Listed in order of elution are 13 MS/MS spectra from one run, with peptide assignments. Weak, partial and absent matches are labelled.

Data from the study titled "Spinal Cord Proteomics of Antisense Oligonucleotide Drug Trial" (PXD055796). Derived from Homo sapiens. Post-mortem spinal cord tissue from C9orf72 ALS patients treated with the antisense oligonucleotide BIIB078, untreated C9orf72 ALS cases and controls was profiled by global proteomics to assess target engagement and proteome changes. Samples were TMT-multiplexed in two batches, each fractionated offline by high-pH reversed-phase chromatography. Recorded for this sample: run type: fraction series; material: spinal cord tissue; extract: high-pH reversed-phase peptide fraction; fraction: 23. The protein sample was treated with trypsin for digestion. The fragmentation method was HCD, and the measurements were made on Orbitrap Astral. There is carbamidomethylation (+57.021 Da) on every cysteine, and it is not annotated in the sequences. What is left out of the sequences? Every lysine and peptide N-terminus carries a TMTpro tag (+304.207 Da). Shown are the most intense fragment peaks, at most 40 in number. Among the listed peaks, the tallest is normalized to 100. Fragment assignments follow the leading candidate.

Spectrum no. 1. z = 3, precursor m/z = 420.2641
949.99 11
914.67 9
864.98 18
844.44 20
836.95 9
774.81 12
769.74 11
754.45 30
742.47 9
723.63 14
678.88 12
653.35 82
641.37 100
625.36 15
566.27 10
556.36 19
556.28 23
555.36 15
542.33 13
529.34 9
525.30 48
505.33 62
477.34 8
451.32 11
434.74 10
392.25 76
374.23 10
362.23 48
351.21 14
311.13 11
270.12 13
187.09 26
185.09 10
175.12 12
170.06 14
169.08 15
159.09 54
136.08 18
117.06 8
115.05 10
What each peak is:
* 641.37 = y6+
* 392.25 = b1+
* 505.33 = b2+
* 754.45 = y7+
* 175.12 = y1+
* 477.34 = a2+
Best hit: SLLLS[Dehydrated]VNAR
Posterior probability: 0.80
Alternative assignments: none in contention

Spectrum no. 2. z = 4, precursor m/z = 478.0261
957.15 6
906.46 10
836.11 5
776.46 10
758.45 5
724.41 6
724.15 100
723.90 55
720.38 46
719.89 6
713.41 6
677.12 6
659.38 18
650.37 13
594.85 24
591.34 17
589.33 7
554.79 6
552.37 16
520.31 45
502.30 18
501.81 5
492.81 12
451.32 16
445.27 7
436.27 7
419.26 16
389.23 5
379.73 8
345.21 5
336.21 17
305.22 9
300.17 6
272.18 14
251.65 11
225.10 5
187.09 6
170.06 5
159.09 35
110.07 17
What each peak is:
* 720.38 = b4+
* 520.31 = b2+
* 159.09 = immonium W
* 594.85 = y7++
* 659.38 = y8++
* 502.30 = b2-H2O+
* 110.07 = immonium H
* 591.34 = b3+
* 336.21 = y3-H2O++
* 552.37 = y2+
* 451.32 = y1+
* 419.26 = b1+
* 272.18 = internal WL-CO
* 650.37 = y8-H2O++
* 492.81 = y6-H2O++
* 906.46 = b5+
* 776.46 = y4+
* 379.73 = y4-H2O++
* 436.27 = y5-H2O++
* 445.27 = y5++
* 300.17 = internal WL
* 345.21 = y3++
* 225.10 = internal SH
* 758.45 = y4-H2O+
* 501.81 = y6++
Best hit: NTAEWLLSHTK isolated at M+1
Posterior probability: 0.99
Alternative assignments: none in contention
PTMs: only the fixed ones
Cleavages seen: 10 of 10
From protein: Purine nucleoside phosphorylase (PNP, P00491)
Protein's organism: Homo sapiens

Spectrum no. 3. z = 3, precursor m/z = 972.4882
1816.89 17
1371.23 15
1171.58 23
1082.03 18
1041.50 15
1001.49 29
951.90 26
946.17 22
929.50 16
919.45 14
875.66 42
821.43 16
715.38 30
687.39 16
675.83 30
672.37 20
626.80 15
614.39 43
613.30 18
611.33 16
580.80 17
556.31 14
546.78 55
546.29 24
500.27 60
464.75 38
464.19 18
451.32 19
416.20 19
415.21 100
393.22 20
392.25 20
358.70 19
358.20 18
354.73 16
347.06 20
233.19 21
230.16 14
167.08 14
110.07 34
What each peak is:
* 415.21 = b4++
* 546.78 = b6++ 13C
* 614.39 = y2+
* 464.75 = b5++
* 110.07 = immonium H
* 715.38 = b3+
* 675.83 = b8++
* 546.29 = b6++
* 392.25 = b1+
* 451.32 = y1+
* 358.20 = b3++
* 687.39 = a3+
Best hit: SWHNVYCVINNQEM[Oxidation]GFYK isolated at M+2
Posterior probability: 0.55
Alternative assignments: none in contention

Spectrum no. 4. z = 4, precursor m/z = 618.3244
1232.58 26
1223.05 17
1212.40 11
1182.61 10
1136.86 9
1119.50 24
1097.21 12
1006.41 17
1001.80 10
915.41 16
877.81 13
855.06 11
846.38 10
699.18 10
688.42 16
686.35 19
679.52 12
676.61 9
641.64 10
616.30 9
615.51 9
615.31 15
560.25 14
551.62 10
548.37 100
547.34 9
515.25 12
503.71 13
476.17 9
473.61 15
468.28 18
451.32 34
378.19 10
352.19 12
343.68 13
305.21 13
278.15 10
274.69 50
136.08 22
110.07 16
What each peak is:
* 548.37 = y2+
* 274.69 = y2++
* 451.32 = y1+
* 1232.58 = b7+
* 1119.50 = b6+
* 136.08 = immonium Y
* 686.35 = b3+
* 468.28 = b1+
* 1006.41 = b5+
* 615.31 = b2+
* 305.21 = intact tag
* 846.38 = b4+
Best hit: YM[Oxidation]ACCLLYRGDVVPK isolated at M+1
Posterior probability: 0.90
Alternative assignments: none in contention
PTMs: oxidation on M2
Cleavages seen: 9 of 14

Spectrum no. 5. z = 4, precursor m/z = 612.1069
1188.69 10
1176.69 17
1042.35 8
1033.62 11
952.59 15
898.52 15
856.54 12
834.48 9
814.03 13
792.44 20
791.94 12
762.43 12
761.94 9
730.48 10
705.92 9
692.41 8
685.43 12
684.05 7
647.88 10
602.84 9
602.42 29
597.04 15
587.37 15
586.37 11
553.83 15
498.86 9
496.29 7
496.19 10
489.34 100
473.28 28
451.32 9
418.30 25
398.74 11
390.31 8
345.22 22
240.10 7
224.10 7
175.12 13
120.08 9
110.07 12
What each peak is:
* 489.34 = b2+
* 602.42 = b3+
* 473.28 = y4+
* 418.30 = b1+
* 345.22 = y3+
* 952.59 = y9+
* 587.37 = y5+ 13C
* 175.12 = y1+
* 685.43 = y6+
* 586.37 = y5+
* 730.48 = b4+
* 390.31 = a1+
Best hit: LALQQDLTSM[Oxidation]APGLVIQAVR isolated at M+1
Posterior probability: 0.85
Alternative assignments: none in contention
PTMs: oxidation on M10
Cleavages seen: 10 of 19
From protein: Erlin-2 (ERLIN2, O94905)
Protein's organism: Homo sapiens

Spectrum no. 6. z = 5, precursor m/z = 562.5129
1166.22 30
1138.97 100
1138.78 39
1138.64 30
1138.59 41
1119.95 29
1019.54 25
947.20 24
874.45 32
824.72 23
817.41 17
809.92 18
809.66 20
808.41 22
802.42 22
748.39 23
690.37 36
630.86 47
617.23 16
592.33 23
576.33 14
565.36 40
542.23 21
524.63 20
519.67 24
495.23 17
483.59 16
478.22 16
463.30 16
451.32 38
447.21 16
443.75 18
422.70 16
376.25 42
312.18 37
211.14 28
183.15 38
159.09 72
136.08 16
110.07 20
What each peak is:
* 159.09 = immonium W
* 376.25 = b1+
* 565.36 = y2+
* 451.32 = y1+
* 808.41 = b12-H2O++
* 110.07 = immonium H
* 817.41 = b12++
* 136.08 = immonium Y
Best hit: AVDDLNLHSYSNLPIWVNK isolated at M+2
Posterior probability: 0.40
Alternative assignments: none in contention

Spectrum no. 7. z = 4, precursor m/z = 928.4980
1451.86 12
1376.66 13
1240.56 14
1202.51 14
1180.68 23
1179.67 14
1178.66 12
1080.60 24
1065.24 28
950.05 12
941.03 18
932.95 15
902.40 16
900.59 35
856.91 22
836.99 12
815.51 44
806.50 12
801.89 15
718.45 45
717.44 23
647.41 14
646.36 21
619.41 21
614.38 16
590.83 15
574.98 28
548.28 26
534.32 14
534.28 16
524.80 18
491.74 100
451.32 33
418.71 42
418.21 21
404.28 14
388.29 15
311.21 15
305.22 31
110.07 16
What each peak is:
* 491.74 = b5++
* 418.71 = b4++ 13C
* 451.32 = y1+
* 548.28 = b6++
* 1180.68 = y7+ 13C2
* 856.91 = b11++
* 418.21 = b4++
* 941.03 = y11-NH3++
* 614.38 = y2+
* 110.07 = immonium H
* 1179.67 = y7+ 13C
* 1178.66 = y7+
Best hit: MHFDFLIESCQVGMVKPEPQIYK isolated at M+2
Posterior probability: 0.85
Alternative assignments: none in contention
PTMs: only the fixed ones
Cleavages seen: 7 of 22
From protein: Bifunctional epoxide hydrolase 2 (EPHX2, P34913)
Protein's organism: Homo sapiens

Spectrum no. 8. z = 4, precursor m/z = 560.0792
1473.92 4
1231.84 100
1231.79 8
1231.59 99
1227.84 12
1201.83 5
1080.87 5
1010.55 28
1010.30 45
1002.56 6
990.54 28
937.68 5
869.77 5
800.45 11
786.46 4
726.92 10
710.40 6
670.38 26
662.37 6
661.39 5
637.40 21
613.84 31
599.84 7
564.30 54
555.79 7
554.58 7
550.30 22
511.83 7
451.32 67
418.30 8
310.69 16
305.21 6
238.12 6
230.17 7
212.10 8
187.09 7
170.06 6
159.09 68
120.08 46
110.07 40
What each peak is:
* 159.09 = immonium W
* 451.32 = y1+
* 564.30 = b7++
* 120.08 = immonium F
* 110.07 = immonium H
* 613.84 = b8++
* 990.54 = b6+
* 670.38 = b9++
* 637.40 = y2+
* 310.69 = y2-NH3++
* 800.45 = b11++
* 726.92 = b10++
* 418.30 = b1+
* 555.79 = b7-NH3++
* 305.21 = intact tag
Best hit: IITENDHVLLFWK isolated at M+1
Posterior probability: 0.99
Alternative assignments: none in contention
PTMs: only the fixed ones
Cleavages seen: 8 of 12
From protein: Sortilin-related receptor (SORL1, Q92673)
Protein's organism: Homo sapiens

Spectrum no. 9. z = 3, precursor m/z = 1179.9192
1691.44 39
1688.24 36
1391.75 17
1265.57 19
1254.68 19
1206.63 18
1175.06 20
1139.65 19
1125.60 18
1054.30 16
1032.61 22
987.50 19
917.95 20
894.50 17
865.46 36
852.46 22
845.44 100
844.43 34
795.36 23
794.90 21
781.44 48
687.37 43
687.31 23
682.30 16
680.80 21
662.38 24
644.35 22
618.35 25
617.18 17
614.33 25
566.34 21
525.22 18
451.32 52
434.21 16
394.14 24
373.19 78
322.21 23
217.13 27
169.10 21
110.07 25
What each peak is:
* 845.44 = b7+
* 373.19 = internal PFQ
* 451.32 = y1+
* 781.44 = y4+
* 687.37 = b5+
* 614.33 = internal PFQLQ
* 394.14 = internal MFD
* 852.46 = y5+
* 566.34 = y2+
* 1125.60 = y7+
Best hit: GPGGNSAPFQLQMFDIVCSTSWANTDK isolated at M+1
Posterior probability: 0.90
Alternative assignments: none in contention
PTMs: only the fixed ones
Cleavages seen: 7 of 26
From protein: Collagen alpha-1(XIV) chain (COL14A1, Q05707)
Protein's organism: Homo sapiens

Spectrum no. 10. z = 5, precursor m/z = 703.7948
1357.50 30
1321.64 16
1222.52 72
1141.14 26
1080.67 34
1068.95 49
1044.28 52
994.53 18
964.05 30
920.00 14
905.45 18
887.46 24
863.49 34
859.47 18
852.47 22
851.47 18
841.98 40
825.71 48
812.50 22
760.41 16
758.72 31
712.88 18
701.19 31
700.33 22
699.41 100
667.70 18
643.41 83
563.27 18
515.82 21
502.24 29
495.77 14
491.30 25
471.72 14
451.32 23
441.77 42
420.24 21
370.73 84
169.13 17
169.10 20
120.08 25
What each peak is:
* 699.41 = y6+
* 643.41 = b4+
* 863.49 = y16++
* 1080.67 = b9+
* 120.08 = immonium F
* 812.50 = y7+
Best hit: VAPAPAAVVPPTGPGMAPVPTGVFTDIPISNIR isolated at M+1
Posterior probability: 0.60
Alternative assignments: none in contention

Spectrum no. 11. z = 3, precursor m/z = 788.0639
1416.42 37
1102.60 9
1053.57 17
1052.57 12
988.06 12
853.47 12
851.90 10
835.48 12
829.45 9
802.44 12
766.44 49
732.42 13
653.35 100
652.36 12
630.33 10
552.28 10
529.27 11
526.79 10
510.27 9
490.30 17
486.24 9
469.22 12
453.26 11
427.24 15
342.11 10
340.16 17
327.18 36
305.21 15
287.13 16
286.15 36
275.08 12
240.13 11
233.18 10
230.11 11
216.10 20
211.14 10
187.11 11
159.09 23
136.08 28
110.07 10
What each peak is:
* 653.35 = b3+
* 766.44 = b4+
* 136.08 = immonium Y
* 159.09 = immonium W
* 490.30 = b2+
* 287.13 = internal SQA
* 305.21 = intact tag
* 835.48 = b5-H2O+
* 1052.57 = b7+
* 853.47 = b5+
* 230.11 = internal AGT
* 342.11 = y2+
Best hit: ANYLSQALQAGTVWVNCY
Posterior probability: 0.90
Alternative assignments: none in contention
PTMs: only the fixed ones
Precursor mass error: -2.1 ppm
Cleavages seen: 6 of 17
From protein: Aldehyde dehydrogenase, mitochondrial (ALDH2, P05091)
Protein's organism: Homo sapiens
Specificity: one end was not made by the enzyme

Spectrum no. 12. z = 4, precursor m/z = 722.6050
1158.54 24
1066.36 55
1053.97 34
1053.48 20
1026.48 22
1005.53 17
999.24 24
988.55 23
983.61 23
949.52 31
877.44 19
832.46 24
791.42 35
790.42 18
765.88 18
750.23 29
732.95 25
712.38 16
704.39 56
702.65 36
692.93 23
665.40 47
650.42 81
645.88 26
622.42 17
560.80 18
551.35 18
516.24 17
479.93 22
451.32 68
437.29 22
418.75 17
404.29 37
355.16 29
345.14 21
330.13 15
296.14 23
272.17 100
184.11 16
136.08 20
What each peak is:
* 272.17 = y2+
* 650.42 = b3+
* 404.29 = b1+
* 702.65 = y18+++
* 1053.97 = y18++ 13C
* 1158.54 = y10+
* 136.08 = immonium Y
* 1053.48 = y18++
* 551.35 = b2+
* 622.42 = a3+
* 330.13 = internal DDV
Best hit: VFVMPNMDDVYITIMHSAMDPR isolated at M+1
Posterior probability: 0.45
Alternative assignments: none in contention

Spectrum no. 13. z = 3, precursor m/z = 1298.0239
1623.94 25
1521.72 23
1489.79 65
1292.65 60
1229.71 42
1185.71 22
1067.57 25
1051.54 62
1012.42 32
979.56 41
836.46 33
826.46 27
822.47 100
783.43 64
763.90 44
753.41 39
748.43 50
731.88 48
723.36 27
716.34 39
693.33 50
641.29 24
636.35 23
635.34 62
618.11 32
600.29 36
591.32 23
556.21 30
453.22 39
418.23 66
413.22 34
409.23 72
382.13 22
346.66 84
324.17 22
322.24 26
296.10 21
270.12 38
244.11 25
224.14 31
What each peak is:
* 635.34 = b3+
* 1292.65 = b9+
* 748.43 = b4+
* 753.41 = y10++
* 1067.57 = y6+
Best hit: QDSLSSQNQLGVLPLSWDIPELVNMGQWK isolated at M+1
Posterior probability: 0.60
Alternative assignments: none in contention